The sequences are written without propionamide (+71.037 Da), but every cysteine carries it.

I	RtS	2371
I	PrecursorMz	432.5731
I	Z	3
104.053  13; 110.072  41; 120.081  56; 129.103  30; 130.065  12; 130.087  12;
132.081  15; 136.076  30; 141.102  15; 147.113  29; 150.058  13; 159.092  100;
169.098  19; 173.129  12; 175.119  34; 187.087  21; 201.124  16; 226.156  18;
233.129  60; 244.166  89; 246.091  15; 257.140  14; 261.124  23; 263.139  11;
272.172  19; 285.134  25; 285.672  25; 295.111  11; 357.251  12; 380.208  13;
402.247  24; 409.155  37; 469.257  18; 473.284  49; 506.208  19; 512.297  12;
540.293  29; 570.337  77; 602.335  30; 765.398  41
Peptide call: HFLAAWPALNR
Reliability: very strong
Runners-up: -
PTMs: none
Formula: C62H90N18O13
Calculated monoisotopic mass: 1294.6935 Da
Error: +3.1 ppm
Cleavages seen: 7 of 10
Fragment annotation:
mz,ion
159.092,W immonium
570.337,y5
120.081,F immonium
473.284,y4
110.072,H immonium
175.119,y1
540.293,b5
285.672,y5^2+
285.134,b2
402.247,y3
169.098,int. PA
469.257,b4
141.102,int. PA-CO
257.140,a2
380.208,b3-H2O
512.297,a5

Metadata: Proteins were subjected to digestion with trypsin. Spectrometer: Q Exactive.